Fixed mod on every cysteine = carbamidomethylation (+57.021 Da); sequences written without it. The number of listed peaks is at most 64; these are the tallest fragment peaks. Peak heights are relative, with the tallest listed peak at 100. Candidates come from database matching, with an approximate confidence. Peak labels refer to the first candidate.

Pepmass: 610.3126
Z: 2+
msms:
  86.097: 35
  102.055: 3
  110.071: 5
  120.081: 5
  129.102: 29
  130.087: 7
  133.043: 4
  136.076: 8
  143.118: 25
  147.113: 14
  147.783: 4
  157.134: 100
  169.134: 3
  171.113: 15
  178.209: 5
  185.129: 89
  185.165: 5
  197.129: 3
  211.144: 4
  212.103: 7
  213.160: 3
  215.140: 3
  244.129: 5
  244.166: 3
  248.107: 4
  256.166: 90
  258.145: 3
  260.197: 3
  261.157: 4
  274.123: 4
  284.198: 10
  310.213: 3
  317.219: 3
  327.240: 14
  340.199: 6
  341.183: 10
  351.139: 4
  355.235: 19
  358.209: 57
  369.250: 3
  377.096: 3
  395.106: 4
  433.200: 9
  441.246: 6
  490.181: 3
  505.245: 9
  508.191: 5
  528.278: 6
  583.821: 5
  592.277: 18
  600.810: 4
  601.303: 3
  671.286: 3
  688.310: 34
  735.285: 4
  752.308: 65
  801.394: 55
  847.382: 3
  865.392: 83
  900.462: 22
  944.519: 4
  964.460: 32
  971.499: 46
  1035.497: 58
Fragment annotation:
147.113,y1
261.157,y2
358.209,y3
505.245,y4
592.277,y5
752.308,y6
865.392,y7
433.200,y7++
964.460,y8
1035.497,y9
185.129,b2
256.166,b3
355.235,b4
129.102,y1-H2O
130.087,y1-NH3
244.129,y2-NH3
340.199,y3-H2O
341.183,y3-NH3
441.246,y4-CH4SO
528.278,y5-CH4SO
688.310,y6-CH4SO
735.285,y6-NH3
801.394,y7-CH4SO
847.382,y7-H2O
900.462,y8-CH4SO
971.499,y9-CH4SO
157.134,a2
327.240,a4
601.303,p-H2O++
143.118,int. AV-CO
171.113,int. AV
185.165,int. VL-CO
212.103,int. PN
213.160,int. VL
274.123,int. LC
284.198,int. IAV
377.096,int. CSM(+15.99)-H2O
395.106,int. CSM(+15.99)
508.191,int. LCSM(+15.99)
86.097,Imm-L/I
133.043,Imm-C(cam)
Candidate: AIAVLCSM(+15.99)PNK
Confidence: firm
Molecular formula: C51H90N14O16S2
Mass error: +0.5 ppm
Bond coverage: 9 of 10
Observed mass: 1218.611 Da
Order taken from the database: A1-I2

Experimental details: The sample was sourced from Borreliella burgdorferi. The sample: run type: fraction series; strain: B31-5A4; extract: total proteome, high pH reversed-phase fractionation; fraction: fraction 10.